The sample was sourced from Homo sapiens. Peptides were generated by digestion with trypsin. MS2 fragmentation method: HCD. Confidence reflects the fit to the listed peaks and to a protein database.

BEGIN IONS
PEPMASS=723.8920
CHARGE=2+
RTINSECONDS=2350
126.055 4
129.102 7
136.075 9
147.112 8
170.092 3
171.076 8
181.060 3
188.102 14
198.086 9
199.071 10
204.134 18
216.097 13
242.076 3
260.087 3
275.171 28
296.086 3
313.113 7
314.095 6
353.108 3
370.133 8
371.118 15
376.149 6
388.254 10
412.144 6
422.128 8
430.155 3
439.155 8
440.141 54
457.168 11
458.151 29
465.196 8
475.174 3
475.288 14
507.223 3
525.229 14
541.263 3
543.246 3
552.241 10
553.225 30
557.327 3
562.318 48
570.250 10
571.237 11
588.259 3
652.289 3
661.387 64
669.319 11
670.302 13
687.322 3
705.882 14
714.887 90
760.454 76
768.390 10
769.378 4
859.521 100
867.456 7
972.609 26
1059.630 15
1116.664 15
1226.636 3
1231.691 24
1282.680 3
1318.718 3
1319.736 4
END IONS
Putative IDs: {"QSN(+0.98)GSIVVVSSLAGK": 0.99}
Calculated monoisotopic mass: 1445.7726 Da | Protein's organism: Homo sapiens | Observed mass: 1445.769 Da
Explained peaks:
- y1-H2O, 129.102
- y1, 147.112
- a2, 188.102
- b2-H2O, 198.086
- b2-NH3, 199.071
- y2, 204.134
- b2, 216.097
- SN(+0.98)G-H2O internal, 242.076
- SN(+0.98)G internal, 260.087
- y3, 275.171
- b3-H2O, 313.113
- b3-NH3, 314.095
- b4-H2O, 370.133
- b4-NH3, 371.118
- y4, 388.254
- b5-H2O, 457.168
- b5-NH3, 458.151
- b5, 475.174
- y5, 475.288
- y6, 562.318
- b6-H2O, 570.250
- b6-NH3, 571.237
- b6, 588.259
- y7, 661.387
- b7-H2O, 669.319
- b7-NH3, 670.302
- b7, 687.322
- prec-H2O 2+, 714.887
- y8, 760.454
- b8-H2O, 768.390
- b8-NH3, 769.378
- y9, 859.521
- b9-H2O, 867.456
- y10, 972.609
- y11, 1059.630
- y12, 1116.664
- y13, 1231.691
- y14, 1318.718